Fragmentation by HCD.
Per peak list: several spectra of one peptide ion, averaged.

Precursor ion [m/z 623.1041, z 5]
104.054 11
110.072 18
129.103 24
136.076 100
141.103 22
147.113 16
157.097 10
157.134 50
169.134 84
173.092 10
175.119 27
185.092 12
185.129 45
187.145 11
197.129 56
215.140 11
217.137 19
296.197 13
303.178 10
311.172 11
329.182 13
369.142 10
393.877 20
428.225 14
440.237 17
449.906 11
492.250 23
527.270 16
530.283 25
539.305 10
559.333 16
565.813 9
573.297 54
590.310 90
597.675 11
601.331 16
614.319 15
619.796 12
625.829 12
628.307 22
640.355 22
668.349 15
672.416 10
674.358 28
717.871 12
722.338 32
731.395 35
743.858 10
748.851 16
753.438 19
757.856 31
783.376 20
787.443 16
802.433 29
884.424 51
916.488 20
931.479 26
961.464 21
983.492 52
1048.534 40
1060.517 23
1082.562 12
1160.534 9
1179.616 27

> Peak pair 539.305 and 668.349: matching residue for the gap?
That is a gap of 129.044, so it matches glutamate (E) (residue mass 129.043).

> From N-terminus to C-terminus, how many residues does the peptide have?
The peptide is 30 residues long.

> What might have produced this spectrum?
- RVGDKDTGPNTGGMGAYSPAPVVTDEVHQR - 99%

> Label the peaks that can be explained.
104.054 (Imm-M) | 110.072 (Imm-H) | 129.103 (int(VG-CO)) | 136.076 (Imm-Y) | 157.097 (int(VG)) | 169.134 (int(PV-CO)) | 175.119 (y1+) | 185.092 (int(SP)) | 197.129 (int(PV)) | 296.197 (int(PVV)) | 303.178 (y2+) | 393.877 (y10+++) | 428.225 (b4+) | 440.237 (y3+) | 449.906 (y12+++) | 492.250 (y8++) | 539.305 (y4+) | 590.310 (y10++) | 619.796 (b13-NH3++) | 625.829 (y11++) | 628.307 (b13++) | 668.349 (y5+) | 674.358 (y12++) | 717.871 (y13++) | 722.338 (b15++) | 748.851 (b16-H2O++) | 757.856 (b16++) | 783.376 (y6+) | 884.424 (y7+) | 983.492 (y8+) | 1082.562 (y9+) | 1179.616 (y10+)

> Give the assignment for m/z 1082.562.
Identity of m/z 1082.562: y9+ - the last 9 residues (VVTDEVHQR), charge 1+.

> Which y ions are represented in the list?
y1, y2, y3, y4, y5, y6, y7, y8, y9, y10, y11, y12 and y13.

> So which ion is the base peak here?
m/z 136.076 represents Imm-Y, namely the immonium ion of tyrosine.